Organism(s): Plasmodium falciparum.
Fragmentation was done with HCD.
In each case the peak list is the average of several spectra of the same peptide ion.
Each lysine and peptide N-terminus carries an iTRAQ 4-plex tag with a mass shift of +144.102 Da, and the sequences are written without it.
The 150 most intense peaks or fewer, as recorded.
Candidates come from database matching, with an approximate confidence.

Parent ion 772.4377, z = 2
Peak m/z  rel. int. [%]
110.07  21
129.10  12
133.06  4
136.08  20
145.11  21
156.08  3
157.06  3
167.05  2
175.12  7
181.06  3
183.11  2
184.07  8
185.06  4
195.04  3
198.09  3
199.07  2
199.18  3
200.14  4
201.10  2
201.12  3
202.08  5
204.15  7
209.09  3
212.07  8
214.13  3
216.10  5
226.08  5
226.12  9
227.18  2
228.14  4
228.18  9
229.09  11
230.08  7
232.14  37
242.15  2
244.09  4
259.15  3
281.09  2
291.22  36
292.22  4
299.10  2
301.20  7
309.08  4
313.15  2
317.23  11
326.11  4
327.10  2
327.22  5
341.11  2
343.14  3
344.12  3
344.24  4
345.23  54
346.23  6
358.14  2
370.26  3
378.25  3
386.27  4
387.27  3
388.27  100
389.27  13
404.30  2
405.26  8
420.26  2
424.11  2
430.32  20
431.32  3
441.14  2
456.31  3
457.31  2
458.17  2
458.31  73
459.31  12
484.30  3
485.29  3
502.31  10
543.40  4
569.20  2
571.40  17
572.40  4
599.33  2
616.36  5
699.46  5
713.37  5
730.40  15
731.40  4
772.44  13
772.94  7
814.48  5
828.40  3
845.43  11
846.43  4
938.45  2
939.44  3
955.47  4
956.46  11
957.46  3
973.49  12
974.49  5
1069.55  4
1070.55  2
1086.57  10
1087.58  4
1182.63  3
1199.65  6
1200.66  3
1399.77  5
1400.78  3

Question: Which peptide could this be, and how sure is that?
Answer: SILIQDNNNPK
Confidence: confident, 99%

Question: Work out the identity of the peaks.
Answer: tag ion 145.11, IL-CO internal 199.18, NN-CO internal 201.10, DN-CO internal 202.08, a1 204.15, QD-CO internal 216.10, IL internal 227.18, NN internal 229.09, DN internal 230.08, b1 232.14, IQ internal 242.15, QD internal 244.09, y1 291.22, y1 iso1 292.22, a2 317.23, b2-H2O 327.22, NNN internal 343.14, DNN internal 344.12, b2 345.23, b2 iso1 346.23, QDN internal 358.14, y2-H2O 370.26, y2 388.27, y2 iso1 389.27, a3 430.32, a3 iso1 431.32, DNNN internal 458.17, b3 458.31, b3 iso1 459.31, y3-H2O 484.30, y3-NH3 485.29, y3 502.31, a4 543.40, b4 571.40, b4 iso1 572.40, y4-NH3 599.33, y4 616.36, b5 699.46, y5-NH3 713.37, y5 730.40, y5 iso1 731.40, p 2+ 772.44, p 2+ iso1 772.94, b6 814.48, y6-NH3 828.40, y6 845.43, y6 iso1 846.43, y7-H2O 955.47, y7-NH3 956.46, y7-NH3 iso1 957.46, y7 973.49, y7 iso1 974.49, y8-NH3 1069.55, y8-NH3 iso1 1070.55, y8 1086.57, y8 iso1 1087.58, y9-NH3 1182.63, y9 1199.65, y9 iso1 1200.66

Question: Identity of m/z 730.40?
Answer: It is y5 at m/z 730.40: the last 5 residues (NNNPK), charge 1+.

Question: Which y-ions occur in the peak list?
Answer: y1, y2, y3, y4, y5, y6, y7, y8 and y9.

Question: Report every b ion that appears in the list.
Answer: b1, b2, b3, b4, b5 and b6.